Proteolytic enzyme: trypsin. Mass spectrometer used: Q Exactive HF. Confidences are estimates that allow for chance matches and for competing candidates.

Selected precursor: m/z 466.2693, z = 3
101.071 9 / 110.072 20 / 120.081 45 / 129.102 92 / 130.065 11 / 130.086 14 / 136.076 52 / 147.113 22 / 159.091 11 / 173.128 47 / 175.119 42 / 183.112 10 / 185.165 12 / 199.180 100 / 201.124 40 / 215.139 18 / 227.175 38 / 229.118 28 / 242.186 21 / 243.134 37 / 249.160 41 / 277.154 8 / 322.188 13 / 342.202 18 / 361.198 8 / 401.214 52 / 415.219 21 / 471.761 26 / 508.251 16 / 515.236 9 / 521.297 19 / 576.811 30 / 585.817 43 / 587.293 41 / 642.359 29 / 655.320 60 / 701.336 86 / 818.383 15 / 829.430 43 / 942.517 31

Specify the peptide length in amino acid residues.
11 residues.

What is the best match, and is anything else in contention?
ILEVLKNWPER
Certainty: 99%
Runners-up: none found

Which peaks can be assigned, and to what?
159.091,imm W
175.119,y1
199.180,a2
201.124,int EV-28
215.139,int LE-28
227.175,b2
229.118,int EV
242.186,int LK
243.134,int LE
342.202,int LEV
401.214,y3
415.219,y6^2
471.761,y7^2
521.297,y8^2
576.811,y9-18^2
585.817,y9^2
587.293,y4
642.359,y10^2
701.336,y5
829.430,y6
942.517,y7

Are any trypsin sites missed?
1, C-terminal to K6.